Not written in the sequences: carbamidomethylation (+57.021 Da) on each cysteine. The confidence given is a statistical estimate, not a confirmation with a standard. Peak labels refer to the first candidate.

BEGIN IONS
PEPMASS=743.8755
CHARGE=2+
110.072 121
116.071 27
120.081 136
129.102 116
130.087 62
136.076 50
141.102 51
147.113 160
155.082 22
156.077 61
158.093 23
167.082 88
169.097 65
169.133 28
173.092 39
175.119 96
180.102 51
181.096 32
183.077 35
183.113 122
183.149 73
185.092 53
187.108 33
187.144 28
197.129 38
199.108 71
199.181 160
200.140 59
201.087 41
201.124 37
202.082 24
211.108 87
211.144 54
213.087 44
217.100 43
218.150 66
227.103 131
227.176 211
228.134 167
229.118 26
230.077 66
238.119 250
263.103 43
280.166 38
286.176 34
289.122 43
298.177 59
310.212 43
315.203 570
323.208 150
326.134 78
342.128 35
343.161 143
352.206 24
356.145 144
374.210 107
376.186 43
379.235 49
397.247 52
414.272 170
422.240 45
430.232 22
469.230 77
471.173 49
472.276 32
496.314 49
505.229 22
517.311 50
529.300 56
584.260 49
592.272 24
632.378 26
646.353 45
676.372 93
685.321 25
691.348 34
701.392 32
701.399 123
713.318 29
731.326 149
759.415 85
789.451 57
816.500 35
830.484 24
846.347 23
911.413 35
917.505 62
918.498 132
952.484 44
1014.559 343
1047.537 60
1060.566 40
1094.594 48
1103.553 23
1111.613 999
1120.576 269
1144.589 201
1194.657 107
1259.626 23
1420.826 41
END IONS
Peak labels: Imm-F 120.081 | y1-H2O 129.102 | y1-NH3 130.087 | y1 147.113 | a2 200.140 | y2-NH3 201.124 | b2-NH3 211.108 | y2 218.150 | b2 228.134 | y3-NH3 298.177 | y3 315.203 | b3-NH3 326.134 | int(DPE) 342.128 | b3 343.161 | int(PEE) 356.145 | int(LFD) 376.186 | y4-NH3 397.247 | y4 414.272 | int(PEEL) 469.230 | int(DPEE) 471.173 | int(ELFD) 505.229 | y5 529.300 | y6 676.372 | int(PEELFD) 731.326 | y7 789.451 | y8 918.498 | y9 1047.537 | y10 1144.589 | y11 1259.626
Sequence: LNDPEELFDVPAK (99%)
Chemical formula: C67H103N15O23; Calculated monoisotopic mass: 1485.7351 Da; Matched intensity: 36%; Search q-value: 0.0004; Observed mass: 1485.736 Da; Order not shown by the fragments: L1-N2

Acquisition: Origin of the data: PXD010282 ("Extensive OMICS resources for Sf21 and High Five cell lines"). Species listed for the study: Spodoptera frugiperda and Trichoplusia ni. Recorded for this sample: strain: Sf21; material: cells; extract: tryptic peptides, high pH reversed-phase prefractionated; method: MaxQuant Andromeda peak list, HCD FTMS. The digestion used trypsin. Peaks come from MaxQuant's processed lists, in which most multiply charged fragments are given as 1+.